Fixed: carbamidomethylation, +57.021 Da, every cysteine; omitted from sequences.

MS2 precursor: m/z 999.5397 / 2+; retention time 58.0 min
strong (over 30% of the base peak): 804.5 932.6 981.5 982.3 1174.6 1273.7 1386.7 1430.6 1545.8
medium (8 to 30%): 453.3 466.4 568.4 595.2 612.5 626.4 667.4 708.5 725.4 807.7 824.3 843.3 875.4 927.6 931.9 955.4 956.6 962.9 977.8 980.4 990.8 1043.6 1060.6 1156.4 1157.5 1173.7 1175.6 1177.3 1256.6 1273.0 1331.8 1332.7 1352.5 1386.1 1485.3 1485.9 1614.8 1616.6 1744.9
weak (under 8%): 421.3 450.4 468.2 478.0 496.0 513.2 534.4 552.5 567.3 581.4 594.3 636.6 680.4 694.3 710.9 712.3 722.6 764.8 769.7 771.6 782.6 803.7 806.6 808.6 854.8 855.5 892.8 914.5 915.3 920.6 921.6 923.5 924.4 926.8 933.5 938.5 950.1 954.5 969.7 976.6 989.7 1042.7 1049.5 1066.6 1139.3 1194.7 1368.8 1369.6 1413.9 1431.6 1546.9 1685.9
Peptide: VNVAEVLVNQGAHVDAQTK[Label:13C(6)]
Estimated probability: 99%
Could also be: -
PTMs: a heavy SILAC label on K19
Molecular formula: C79[13C]6H142N26O29
Precursor mass error: +0.6 ppm
Explained intensity: 57%
Bonds covered: 16 of 18
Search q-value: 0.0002
Protein: Ankyrin-3 (Ank3, G5E8K5)
Neutral mass: 1997.065 Da
Ions assigned: {"453.3": "y4", "513.2": "b5", "568.4": "y5", "594.3": "b6-H2O", "595.2": "b6-NH3", "612.5": "b6", "667.4": "y6", "708.5": "b7-NH3", "725.4": "b7", "804.5": "y7", "806.6": "b8-H2O", "824.3": "b8", "875.4": "y8", "914.5": "y9-H2O", "920.6": "b9-H2O", "932.6": "y9", "933.5": "y9 iso1", "938.5": "b9", "950.1": "y18(2+)", "990.8": "p-H2O(2+)", "1042.7": "y10-H2O", "1043.6": "y10-NH3", "1049.5": "b10-NH3", "1060.6": "y10", "1066.6": "b10", "1157.5": "y11-NH3", "1174.6": "y11", "1175.6": "y11 iso1", "1194.7": "b12", "1256.6": "y12-NH3", "1273.7": "y12", "1331.8": "b13", "1332.7": "b13 iso1", "1368.8": "y13-H2O", "1369.6": "y13-H2O iso1", "1386.7": "y13", "1413.9": "b14-NH3", "1430.6": "b14", "1431.6": "b14 iso1", "1485.9": "y14", "1545.8": "b15", "1546.9": "b15 iso1", "1614.8": "y15", "1616.6": "b16", "1685.9": "y16", "1744.9": "b17"}

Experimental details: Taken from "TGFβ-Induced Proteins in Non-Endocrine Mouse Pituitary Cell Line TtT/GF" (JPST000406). Biological source: Mus musculus. Conditions of this sample: strain: TtT/GF; material: cultured cells; silac mix: vehicle (light) and SB431542 TGFβ receptor I inhibitor (heavy); fraction: fraction 8. Enzyme used for proteolysis: trypsin. Instrument = LTQ Orbitrap. Fragment m/z values are accurate only to about 0.5.